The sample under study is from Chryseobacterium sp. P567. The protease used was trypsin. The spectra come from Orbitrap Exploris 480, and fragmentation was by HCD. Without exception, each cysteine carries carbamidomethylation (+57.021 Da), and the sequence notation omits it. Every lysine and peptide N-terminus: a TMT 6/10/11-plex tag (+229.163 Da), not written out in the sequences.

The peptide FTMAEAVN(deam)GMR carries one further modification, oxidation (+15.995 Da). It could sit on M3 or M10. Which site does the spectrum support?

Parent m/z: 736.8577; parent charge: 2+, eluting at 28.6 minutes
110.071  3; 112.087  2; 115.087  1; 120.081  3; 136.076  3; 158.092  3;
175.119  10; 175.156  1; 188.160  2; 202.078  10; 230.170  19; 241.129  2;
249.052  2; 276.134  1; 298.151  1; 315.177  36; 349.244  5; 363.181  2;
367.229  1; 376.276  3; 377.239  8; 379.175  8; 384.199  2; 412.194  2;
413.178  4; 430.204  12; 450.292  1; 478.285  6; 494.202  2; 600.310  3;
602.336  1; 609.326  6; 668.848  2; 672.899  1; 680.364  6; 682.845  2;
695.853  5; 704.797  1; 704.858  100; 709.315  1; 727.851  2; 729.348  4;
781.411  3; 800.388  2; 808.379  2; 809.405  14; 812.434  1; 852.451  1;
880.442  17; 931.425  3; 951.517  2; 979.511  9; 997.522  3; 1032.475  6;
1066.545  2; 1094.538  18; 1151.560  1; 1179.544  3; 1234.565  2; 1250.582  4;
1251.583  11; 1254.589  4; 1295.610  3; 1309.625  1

Localized to M10: FTMAEAVN(deam)GM(ox)R. With the modification on M10 there is a fit to b5 at 809.405, b6 at 880.442 and b8 at 1094.538; with it on M3 there is not.

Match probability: 99%
Assigned peaks: {"175.119": "y1", "379.175": "y3", "494.202": "y4", "377.239": "b1", "478.285": "b2", "609.326": "b3", "680.364": "b4", "809.405": "b5", "880.442": "b6", "979.511": "b7", "1094.538": "b8", "1151.560": "b9", "158.092": "y1-NH3", "315.177": "y3-CH4SO", "430.204": "y4-CH4SO", "600.310": "y6-CH4SO", "729.348": "y7-CH4SO", "800.388": "y8-CH4SO", "931.425": "y9-CH4SO", "1032.475": "y10-CH4SO", "349.244": "a1", "450.292": "a2", "781.411": "a5", "852.451": "a6", "951.517": "a7", "1066.545": "a8", "704.858": "parent-CH4SO++", "727.851": "parent-H2O++", "112.087": "imm R-NH3", "120.081": "imm F", "230.170": "tag ion"}